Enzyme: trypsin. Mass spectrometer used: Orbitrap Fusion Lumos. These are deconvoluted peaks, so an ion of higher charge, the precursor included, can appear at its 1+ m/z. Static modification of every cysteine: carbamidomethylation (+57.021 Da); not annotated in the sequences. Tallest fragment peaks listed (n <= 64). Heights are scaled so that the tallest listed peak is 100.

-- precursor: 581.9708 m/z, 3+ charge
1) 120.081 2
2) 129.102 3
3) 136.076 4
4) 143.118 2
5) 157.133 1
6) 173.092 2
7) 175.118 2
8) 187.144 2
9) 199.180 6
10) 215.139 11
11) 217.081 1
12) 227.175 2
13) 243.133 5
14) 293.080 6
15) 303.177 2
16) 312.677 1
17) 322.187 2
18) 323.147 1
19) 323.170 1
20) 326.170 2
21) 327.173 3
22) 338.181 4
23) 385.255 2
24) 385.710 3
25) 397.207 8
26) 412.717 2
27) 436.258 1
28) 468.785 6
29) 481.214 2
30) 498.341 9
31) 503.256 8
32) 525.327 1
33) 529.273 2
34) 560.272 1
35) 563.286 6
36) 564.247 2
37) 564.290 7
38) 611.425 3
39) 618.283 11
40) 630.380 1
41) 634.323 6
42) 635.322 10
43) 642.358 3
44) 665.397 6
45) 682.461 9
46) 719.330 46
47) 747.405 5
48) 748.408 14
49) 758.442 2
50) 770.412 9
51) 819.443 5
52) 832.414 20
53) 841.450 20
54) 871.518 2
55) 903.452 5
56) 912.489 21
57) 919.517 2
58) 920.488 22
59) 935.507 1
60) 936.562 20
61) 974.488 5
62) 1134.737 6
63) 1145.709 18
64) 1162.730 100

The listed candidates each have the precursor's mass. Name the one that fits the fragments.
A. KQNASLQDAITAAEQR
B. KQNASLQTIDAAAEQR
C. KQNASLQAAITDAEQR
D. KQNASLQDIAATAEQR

Answer: C

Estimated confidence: near certain
Ions assigned:
| m/z | ion |
|---|---|
| 120.081 | b2-H2O++ |
| 175.118 | y1 |
| 303.177 | y2 |
| 312.677 | b6-H2O++ |
| 385.710 | b7++ |
| 412.717 | b8-NH3++ |
| 503.256 | y4 |
| 529.273 | b5 |
| 618.283 | y5 |
| 642.358 | b6 |
| 719.330 | y6 |
| 770.412 | b7 |
| 832.414 | y7 |
| 841.450 | b8 |
| 903.452 | y8 |
| 912.489 | b9 |
| 974.488 | y9 |